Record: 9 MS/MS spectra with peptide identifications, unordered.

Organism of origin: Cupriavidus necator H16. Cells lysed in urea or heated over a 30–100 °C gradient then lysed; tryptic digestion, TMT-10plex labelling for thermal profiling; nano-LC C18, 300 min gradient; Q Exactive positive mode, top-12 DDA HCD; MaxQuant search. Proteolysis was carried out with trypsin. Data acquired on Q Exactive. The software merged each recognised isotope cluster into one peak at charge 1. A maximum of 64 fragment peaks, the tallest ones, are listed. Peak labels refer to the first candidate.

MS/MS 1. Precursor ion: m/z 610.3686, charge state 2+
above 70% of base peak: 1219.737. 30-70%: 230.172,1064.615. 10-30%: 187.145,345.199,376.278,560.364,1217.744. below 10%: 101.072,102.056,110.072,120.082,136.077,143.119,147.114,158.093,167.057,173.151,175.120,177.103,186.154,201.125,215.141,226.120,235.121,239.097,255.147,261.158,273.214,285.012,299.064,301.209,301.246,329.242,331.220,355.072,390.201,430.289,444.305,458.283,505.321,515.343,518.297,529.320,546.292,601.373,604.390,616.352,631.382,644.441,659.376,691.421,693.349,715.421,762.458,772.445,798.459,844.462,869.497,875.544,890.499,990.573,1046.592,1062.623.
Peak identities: imm. E (102.056) | intact tag (230.172) | b(1) (345.199) | y(1) (376.278) | a(2) (430.289) | b(2) (458.283) | y(2) (505.321) | b(3) (529.320) | y(3) (604.390) | b(4) (616.352) | y(4) (691.421) | b(5) (715.421) | y(5) (762.458) | b(6) (844.462) | y(6) (875.544) | precursor (1219.737)
Matches:
#1 (+229.16)-DLASVEK(+229.16), probability 0.99
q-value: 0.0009
From protein: Acetylornithine aminotransferase (argD, Q0K7C1)
Organism: Cupriavidus necator

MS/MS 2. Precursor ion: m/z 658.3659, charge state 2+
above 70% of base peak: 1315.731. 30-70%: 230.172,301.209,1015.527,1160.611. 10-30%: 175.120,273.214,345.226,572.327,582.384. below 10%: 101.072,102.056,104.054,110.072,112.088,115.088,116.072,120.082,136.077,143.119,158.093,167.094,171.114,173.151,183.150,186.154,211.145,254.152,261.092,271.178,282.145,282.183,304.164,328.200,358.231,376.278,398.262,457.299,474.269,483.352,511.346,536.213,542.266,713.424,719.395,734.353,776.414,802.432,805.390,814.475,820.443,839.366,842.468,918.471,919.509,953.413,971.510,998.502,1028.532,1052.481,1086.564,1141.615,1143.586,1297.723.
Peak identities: imm. E (102.056) | imm. M (104.054) | imm. R-17 (112.088) | y(1)-17 (158.093) | y(1) (175.120) | intact tag (230.172) | y(2)-17 (271.178) | a(1) (273.214) | internal-PIA (282.183) | b(1) (301.209) | y(3)-17 (328.200) | y(3) (345.226) | b(2) (398.262) | y(4) (474.269) | a(3) (483.352) | b(3) (511.346) | internal-PIAME (542.266) | b(4) (582.384) | b(5) (713.424) | y(6) (734.353) | y(7) (805.390) | a(6) (814.475) | b(6) (842.468) | y(8) (918.471) | b(7) (971.510) | y(9)-17 (998.502) | y(9) (1015.527) | b(8) (1028.532) | b(9) (1141.615) | precursor (1315.731)
Matches:
#1 (+229.16)-APIAMEEGLR, probability 0.99
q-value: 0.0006
From protein: Elongation factor Tu (tuf1, Q0K5Z9)
Organism: Cupriavidus necator

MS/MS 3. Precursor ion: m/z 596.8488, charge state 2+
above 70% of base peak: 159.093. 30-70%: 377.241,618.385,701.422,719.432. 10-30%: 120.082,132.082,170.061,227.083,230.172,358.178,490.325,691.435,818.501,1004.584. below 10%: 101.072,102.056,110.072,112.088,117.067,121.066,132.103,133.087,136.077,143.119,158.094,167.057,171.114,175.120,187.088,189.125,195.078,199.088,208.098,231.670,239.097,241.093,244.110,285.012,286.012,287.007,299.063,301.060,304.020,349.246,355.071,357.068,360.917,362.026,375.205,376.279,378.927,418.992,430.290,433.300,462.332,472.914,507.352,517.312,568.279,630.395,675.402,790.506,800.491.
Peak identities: imm. Q (101.072) | imm. F (120.082) | y(1) (132.103) | imm. W (159.093) | y(2)-18 (171.114) | y(2) (189.125) | intact tag (230.172) | internal-WG (244.110) | a(1) (349.246) | y(3) (375.205) | b(1) (377.241) | a(2) (462.332) | b(2) (490.325) | b(3) (618.385) | a(4) (691.435) | b(4)-18 (701.422) | b(4) (719.432) | a(5) (790.506) | b(5)-18 (800.491) | b(5) (818.501) | b(6) (1004.584)
Matches:
#1 (+229.16)-FIQTVWGL, probability 0.99
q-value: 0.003
From protein: Response regulator, OmpR-family (ompR, Q0KBM3)
Organism: Cupriavidus necator

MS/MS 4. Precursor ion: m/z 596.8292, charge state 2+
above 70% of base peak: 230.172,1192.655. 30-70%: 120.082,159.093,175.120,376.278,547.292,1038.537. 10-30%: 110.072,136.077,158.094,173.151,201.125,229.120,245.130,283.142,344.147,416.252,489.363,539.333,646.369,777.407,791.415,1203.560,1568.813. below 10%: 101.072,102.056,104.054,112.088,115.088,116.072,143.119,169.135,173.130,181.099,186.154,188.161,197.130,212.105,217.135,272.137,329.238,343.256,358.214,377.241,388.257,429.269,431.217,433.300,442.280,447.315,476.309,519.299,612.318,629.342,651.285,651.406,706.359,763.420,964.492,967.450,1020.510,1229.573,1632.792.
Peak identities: imm. M (104.054) | imm. R-17 (112.088) | imm. F (120.082) | y(1)-17 (158.094) | imm. W (159.093) | y(1) (175.120) | intact tag (230.172) | y(2)-17 (272.137) | internal-PFL (358.214) | a(1) (388.257) | b(1) (416.252) | a(2) (519.299) | b(2) (547.292) | y(5)-17 (629.342) | y(5) (646.369) | a(4) (763.420) | y(6) (777.407) | b(4) (791.415) | precursor (1192.655)
Matches:
#1 (+229.16)-WMPFLNR, probability 0.95
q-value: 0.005
From protein: 2-oxoglutarate dehydrogenase E1 component (odhA, Q59106)
Organism: Cupriavidus necator

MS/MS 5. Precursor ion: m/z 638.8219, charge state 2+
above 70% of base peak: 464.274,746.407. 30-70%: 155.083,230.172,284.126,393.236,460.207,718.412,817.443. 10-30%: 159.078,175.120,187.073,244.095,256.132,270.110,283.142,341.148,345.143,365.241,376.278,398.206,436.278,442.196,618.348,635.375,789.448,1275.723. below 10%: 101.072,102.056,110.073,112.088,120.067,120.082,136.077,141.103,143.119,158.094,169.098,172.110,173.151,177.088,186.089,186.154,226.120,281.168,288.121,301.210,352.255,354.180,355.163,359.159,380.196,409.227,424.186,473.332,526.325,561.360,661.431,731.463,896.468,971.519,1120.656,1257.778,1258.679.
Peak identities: imm. Q (101.072) | y(1)-18 (102.056) | y(1) (120.067) | imm. Y (136.077) | internal-AP-28 (141.103) | internal-PG (155.083) | internal-GQ-28 (158.094) | y(2)-18 (159.078) | internal-AP (169.098) | y(2) (177.088) | internal-GQ (186.089) | internal-GE (187.073) | internal-APG (226.120) | intact tag (230.172) | internal-GEG (244.095) | internal-PGQ (283.142) | internal-PGE (284.126) | y(3)-18 (288.121) | internal-PGEG (341.148) | y(4)-18 (345.143) | internal-APGQ (354.180) | internal-APGE (355.163) | a(1) (365.241) | b(1) (393.236) | a(2) (436.278) | y(5)-18 (442.196) | y(5) (460.207) | b(2) (464.274) | b(4) (618.348) | a(5) (718.412) | b(5) (746.407) | a(6) (789.448) | b(6) (817.443) | b(8) (971.519)
Matches:
#1 (+229.16)-YAPGQAPGEGT, probability 0.99
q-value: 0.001
From protein: Aldo/keto reductase (H16_B2508, Q0JY84)
Organism: Cupriavidus necator

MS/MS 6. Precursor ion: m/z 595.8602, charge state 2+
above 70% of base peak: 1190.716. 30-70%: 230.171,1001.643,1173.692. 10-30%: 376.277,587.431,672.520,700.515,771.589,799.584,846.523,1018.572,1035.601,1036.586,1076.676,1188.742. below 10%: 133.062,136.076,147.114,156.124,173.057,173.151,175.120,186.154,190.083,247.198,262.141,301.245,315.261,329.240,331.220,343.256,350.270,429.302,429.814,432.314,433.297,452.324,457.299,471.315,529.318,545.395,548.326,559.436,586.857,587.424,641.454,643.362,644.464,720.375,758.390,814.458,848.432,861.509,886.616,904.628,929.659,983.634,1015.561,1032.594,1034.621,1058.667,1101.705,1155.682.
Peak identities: y(1) (133.062) | y(2)-17 (173.057) | y(2) (190.083) | intact tag (230.171) | a(1) (559.436) | precursor-18^2+ (586.857) | b(1) (587.431) | a(2) (672.520) | b(2) (700.515) | a(3) (771.589) | b(3) (799.584) | b(4) (886.616) | b(5)-18 (983.634) | b(5) (1001.643) | b(6) (1058.667) | precursor (1190.716)
Matches:
#1 (+229.16)-K(+229.16)IVSDGN, probability 0.98
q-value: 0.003
From protein: Lysozyme C (LYZ, P00698)
Organism: Gallus gallus

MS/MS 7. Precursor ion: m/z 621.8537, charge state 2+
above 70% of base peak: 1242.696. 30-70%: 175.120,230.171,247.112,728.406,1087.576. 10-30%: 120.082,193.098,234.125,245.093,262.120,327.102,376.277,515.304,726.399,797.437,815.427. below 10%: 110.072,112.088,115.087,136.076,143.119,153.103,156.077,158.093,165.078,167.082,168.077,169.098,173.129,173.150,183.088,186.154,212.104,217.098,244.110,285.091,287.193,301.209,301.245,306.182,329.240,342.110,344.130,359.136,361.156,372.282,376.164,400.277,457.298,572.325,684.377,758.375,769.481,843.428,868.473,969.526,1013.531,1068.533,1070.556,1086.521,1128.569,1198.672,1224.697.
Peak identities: imm. R-17 (112.088) | y(1)-17 (158.093) | y(1) (175.120) | internal-GPG (212.104) | intact tag (230.171) | b(1) (287.193) | a(2) (372.282) | b(2) (400.277) | b(3) (515.304) | b(4) (572.325) | b(6) (726.399) | y(8) (728.406) | b(7) (797.437) | y(9) (843.428) | b(8) (868.473) | b(9) (969.526) | precursor (1242.696)
Matches:
#1 (+229.16)-GIDGPGAATVR, probability 0.99
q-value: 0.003
From protein: UDP-N-acetylmuramoyl-L-alanyl-D-glutamate--2,6-diaminopimelate ligase (murE, Q0K6L9)
Organism: Cupriavidus necator

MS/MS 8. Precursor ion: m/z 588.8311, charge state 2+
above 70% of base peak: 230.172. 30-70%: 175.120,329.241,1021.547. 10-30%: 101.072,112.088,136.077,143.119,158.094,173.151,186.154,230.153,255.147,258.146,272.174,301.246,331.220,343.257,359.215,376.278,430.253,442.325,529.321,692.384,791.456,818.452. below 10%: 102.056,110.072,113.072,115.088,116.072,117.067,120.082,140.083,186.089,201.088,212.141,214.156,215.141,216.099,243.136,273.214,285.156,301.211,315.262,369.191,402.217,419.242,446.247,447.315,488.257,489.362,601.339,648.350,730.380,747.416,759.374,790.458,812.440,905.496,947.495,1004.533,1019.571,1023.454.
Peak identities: imm. E (102.056) | imm. R-17 (112.088) | imm. Y (136.077) | y(1)-17 (158.094) | y(1) (175.120) | intact tag (230.172) | y(2)-17 (255.147) | y(2) (272.174) | a(1) (331.220) | b(1) (359.215) | y(3)-17 (369.191) | b(2) (430.253) | b(3) (529.321) | y(5) (648.350) | b(4) (692.384) | y(6) (747.416) | b(5) (791.456) | y(7) (818.452) | b(6) (905.496)
Matches:
#1 (+229.16)-EAVYVNPR, probability 0.99
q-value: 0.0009
From protein: Hypothetical outer membrane protein (H16_A2046, Q0KA25)
Organism: Cupriavidus necator

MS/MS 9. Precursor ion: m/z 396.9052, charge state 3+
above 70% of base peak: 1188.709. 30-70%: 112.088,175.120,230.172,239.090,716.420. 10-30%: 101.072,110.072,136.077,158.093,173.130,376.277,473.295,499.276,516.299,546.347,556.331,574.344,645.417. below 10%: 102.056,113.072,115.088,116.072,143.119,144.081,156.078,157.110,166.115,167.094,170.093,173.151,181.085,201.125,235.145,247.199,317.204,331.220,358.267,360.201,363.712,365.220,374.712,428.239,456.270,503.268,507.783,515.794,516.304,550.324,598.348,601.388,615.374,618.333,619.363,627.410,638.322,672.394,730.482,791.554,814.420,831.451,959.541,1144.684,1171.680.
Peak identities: imm. R-17 (112.088) | y(1)-18 (157.110) | y(1)-17 (158.093) | y(2)^2+ (166.115) | y(1) (175.120) | intact tag (230.172) | y(2) (331.220) | b(1) (358.267) | y(3)-17 (428.239) | b(2)-17 (456.270) | b(2) (473.295) | y(4)-17 (499.276) | y(4) (516.299) | a(3) (546.347) | b(3)-18 (556.331) | b(3) (574.344) | y(5)-17 (598.348) | y(5) (615.374) | y(6) (716.420) | y(7)-17 (814.420) | y(7) (831.451) | precursor (1188.709)
Matches:
#1 (+229.16)-KDTVANRR, probability 0.95
From protein: Large ribosomal subunit protein bL17 (rplQ, Q0K646)
Organism: Cupriavidus necator